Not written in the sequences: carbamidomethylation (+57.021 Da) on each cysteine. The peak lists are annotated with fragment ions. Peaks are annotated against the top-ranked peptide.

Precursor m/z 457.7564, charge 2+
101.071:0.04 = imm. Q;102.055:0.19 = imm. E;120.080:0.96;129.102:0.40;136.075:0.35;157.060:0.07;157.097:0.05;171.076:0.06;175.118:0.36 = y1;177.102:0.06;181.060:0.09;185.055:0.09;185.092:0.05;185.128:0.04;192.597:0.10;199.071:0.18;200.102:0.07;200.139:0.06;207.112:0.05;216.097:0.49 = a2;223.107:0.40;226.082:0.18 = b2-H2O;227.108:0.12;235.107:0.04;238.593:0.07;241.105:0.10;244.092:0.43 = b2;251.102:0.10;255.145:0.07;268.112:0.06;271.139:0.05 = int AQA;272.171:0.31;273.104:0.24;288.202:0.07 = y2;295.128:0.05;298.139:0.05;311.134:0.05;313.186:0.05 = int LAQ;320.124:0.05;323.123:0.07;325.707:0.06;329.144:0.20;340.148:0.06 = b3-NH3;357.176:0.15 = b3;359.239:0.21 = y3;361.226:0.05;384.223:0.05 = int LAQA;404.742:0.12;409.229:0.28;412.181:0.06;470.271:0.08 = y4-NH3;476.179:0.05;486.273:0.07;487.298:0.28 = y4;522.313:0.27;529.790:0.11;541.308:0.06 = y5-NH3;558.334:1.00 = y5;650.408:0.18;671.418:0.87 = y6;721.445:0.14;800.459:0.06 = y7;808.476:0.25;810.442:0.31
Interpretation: NELAQAIR 99%
Monoisotopic mass: 913.4981 Da | Error: +0.1 ppm | Backbone bonds with an ion: 7 of 7 | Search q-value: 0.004 | Measured neutral mass: 913.498 Da

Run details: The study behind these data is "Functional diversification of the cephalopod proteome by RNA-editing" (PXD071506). The study's record names Homo sapiens and Doryteuthis pealeii. Proteins were cut into peptides with trypsin. Which instrument and fragmentation? Orbitrap Exploris 480 and HCD.